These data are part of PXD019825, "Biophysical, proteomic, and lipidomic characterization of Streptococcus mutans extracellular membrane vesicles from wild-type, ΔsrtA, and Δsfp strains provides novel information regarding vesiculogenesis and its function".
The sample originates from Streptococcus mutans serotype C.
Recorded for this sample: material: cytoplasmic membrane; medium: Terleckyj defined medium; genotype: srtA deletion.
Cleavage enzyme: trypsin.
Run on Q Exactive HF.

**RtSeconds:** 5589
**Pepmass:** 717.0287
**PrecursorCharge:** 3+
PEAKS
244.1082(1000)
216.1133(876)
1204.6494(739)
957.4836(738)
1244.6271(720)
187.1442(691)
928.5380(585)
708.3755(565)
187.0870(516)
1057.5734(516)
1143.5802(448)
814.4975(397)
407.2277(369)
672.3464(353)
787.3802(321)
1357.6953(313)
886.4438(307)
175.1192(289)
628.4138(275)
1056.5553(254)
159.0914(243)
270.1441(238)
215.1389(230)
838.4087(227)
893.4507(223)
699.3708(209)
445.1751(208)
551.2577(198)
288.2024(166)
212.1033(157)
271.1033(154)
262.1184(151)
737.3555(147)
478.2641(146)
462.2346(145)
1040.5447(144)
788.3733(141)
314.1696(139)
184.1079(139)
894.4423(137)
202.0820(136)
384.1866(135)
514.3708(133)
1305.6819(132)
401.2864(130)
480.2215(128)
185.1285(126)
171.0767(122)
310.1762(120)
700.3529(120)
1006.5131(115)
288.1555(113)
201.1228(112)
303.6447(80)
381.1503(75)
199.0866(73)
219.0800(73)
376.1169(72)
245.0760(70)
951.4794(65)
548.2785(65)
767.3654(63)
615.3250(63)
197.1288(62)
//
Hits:
1. GWFNSSLITSVAVN[Deamidated]GHAPYK | 0.99
Modifications: deamidation on N14
Molecular formula: C99H145N25O29
Calculated mass: 2148.0640 Da
Bonds covered: 13 of 19
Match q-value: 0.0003
Organism: Streptococcus mutans
Observed mass: 2148.064 Da
Peak assignments:
mz,ion
244.1082,b2
216.1133,a2
957.4836,y9
1244.6271,y12
1143.5802,y11
407.2277,y3
672.3464,y6
787.3802,y7
1357.6953,y13
886.4438,y8
1056.5553,y10
159.0914,W immonium
270.1441,internal-SSL-H2O
478.2641,y4
310.1762,y2
1006.5131,b9
288.1555,internal-SSL
381.1503,internal-N[Deamidated]GHA
615.3250,y5